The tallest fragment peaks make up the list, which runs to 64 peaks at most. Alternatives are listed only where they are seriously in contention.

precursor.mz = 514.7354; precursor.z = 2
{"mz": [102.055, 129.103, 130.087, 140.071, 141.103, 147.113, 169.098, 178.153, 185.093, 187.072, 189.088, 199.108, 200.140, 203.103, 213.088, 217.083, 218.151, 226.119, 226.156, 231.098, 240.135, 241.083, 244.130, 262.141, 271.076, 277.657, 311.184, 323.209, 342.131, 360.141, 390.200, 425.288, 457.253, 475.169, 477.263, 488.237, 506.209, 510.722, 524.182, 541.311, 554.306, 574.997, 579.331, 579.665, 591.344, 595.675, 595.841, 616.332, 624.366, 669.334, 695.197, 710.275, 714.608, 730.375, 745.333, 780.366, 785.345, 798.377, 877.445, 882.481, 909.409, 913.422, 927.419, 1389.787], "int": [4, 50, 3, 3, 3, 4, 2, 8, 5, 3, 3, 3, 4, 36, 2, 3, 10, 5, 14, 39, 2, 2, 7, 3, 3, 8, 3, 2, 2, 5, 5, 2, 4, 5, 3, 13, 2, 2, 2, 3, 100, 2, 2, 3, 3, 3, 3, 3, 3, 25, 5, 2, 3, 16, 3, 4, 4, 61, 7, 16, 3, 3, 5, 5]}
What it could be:
1. TEEDPGRPGA 99%
Modified residues: none | Calculated mass: 1027.4571 Da | Precursor mass error: -0.8 ppm | Bond coverage: 6 of 9 | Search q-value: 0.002 | From protein: Caveolae-associated protein 3 (CAVIN3, Q969G5) | Location: 240-249 | Stretches of unproven order: G6-R7, P8-A10
Fragment annotation: 102.06 is imm(E), 203.10 is a2, 213.09 is b2-H2O, 226.12 is y3-H2O, 231.10 is b2, 244.13 is y3, 277.66 is y6++, 311.18 is internal PGR, 342.13 is b3-H2O, 360.14 is b3, 457.25 is y5, 475.17 is b4, 554.31 is y6, 669.33 is y7, 780.37 is y8-H2O, 785.35 is b7, 798.38 is y8, 909.41 is y9-H2O, 927.42 is y9

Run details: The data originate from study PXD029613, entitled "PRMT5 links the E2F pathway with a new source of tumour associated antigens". Sample origin: Homo sapiens. Sample conditions: strain: HCT116; material: colon cancer cells. There was no protease digestion in this experiment. Mass spectrometer: Orbitrap Fusion Lumos.